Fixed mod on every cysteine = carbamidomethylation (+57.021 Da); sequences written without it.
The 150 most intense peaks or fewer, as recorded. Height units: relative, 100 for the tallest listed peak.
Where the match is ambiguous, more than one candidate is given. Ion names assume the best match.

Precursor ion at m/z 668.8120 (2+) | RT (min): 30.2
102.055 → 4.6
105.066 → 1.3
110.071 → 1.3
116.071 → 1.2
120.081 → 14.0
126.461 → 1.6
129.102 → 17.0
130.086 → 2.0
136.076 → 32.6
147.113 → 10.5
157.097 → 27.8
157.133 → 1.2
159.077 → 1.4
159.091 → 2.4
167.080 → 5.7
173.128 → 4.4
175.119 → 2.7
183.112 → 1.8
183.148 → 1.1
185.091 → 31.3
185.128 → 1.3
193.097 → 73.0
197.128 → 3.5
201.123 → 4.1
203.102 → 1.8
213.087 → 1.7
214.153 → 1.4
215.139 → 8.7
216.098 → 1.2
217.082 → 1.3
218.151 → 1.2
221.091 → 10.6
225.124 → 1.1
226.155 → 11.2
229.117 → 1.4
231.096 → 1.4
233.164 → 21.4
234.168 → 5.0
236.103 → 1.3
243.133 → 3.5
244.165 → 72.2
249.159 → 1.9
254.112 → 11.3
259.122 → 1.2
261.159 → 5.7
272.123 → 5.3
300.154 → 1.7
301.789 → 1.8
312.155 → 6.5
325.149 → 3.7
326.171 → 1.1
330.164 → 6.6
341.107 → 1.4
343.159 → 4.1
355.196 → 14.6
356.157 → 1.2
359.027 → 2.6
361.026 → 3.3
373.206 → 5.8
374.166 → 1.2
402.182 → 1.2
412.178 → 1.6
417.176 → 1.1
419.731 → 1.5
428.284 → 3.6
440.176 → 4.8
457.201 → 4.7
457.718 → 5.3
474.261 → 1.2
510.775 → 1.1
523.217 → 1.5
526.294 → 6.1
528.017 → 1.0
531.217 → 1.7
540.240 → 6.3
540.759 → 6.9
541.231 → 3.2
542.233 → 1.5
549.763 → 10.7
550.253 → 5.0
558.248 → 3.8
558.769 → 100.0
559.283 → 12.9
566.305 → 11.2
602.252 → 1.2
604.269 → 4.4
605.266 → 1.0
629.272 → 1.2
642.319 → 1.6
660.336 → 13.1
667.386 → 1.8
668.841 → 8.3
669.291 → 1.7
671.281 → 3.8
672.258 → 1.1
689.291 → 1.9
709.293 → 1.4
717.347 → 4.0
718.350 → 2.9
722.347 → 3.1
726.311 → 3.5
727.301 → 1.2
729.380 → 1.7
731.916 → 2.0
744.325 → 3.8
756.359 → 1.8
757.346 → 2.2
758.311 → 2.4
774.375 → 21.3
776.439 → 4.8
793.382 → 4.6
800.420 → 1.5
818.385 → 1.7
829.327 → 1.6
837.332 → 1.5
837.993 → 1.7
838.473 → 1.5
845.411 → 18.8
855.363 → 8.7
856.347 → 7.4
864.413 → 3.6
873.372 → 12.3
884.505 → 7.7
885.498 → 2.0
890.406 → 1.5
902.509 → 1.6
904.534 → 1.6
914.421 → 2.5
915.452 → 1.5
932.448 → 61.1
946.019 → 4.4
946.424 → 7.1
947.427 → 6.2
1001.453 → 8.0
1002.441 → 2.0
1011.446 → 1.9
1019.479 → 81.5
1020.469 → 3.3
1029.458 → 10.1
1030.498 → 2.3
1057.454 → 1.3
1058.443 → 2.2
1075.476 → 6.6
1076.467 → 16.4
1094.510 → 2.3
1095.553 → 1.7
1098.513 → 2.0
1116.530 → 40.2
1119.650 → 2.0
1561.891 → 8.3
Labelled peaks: 147.113 -> y1 +K; 244.165 -> y2 +P; 373.206 -> y3 +E; 559.283 -> y4 +W; 660.336 -> y5 +T; 774.375 -> y6 +N; 845.411 -> y7 +A; 932.448 -> y8 +S; 1019.479 -> y9 +S; 1116.530 -> y10 +P; 558.769 -> y10++; 221.091 -> b2 +GY; 129.102 -> y1-H2O; 130.086 -> y1-NH3; 226.155 -> y2-H2O; 355.196 -> y3-H2O; 642.319 -> y5-H2O; 756.359 -> y6-H2O; 757.346 -> y6-NH3; 914.421 -> y8-H2O; 457.718 -> y8-H2O++; 1001.453 -> y9-H2O; 1002.441 -> y9-NH3; 1098.513 -> y10-H2O; 549.763 -> y10-H2O++; 550.253 -> y10-NH3++; 193.097 -> a2; 157.097 -> internal PS-CO; 159.077 -> internal SA; 167.080 -> internal PS-H2O; 185.091 -> internal PS; 216.098 -> internal NT; 254.112 -> internal PSS-H2O; 272.123 -> internal PSS; 343.159 -> internal PSSA; 374.166 -> internal SANT; 417.176 -> internal TWE; 457.201 -> internal PSSAN; 531.217 -> internal NTWE; 558.248 -> internal PSSANT; 102.055 -> immonium E; 136.076 -> immonium Y; 159.091 -> immonium W
Match: GYPSSANTWEPK
Estimated probability: 99%
PTMs: none
Cleavages seen: 10 of 11
Protein match: Chromo domain-containing protein (SMACR_01634, A0A8S9A0L6)
Taxon: Sordaria macrospora
Observed mass: 1335.609 Da

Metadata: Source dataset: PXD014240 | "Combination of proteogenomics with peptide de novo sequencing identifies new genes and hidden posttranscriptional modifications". Sample from Sordaria macrospora. Experimental condition: strain: R19027 (wild type); genotype: wild type; genome: PRJNA391581; material: mycelium; time: 7 days; medium: BMM liquid medium; method: trypsin digestion, pH 8. Digestion: trypsin.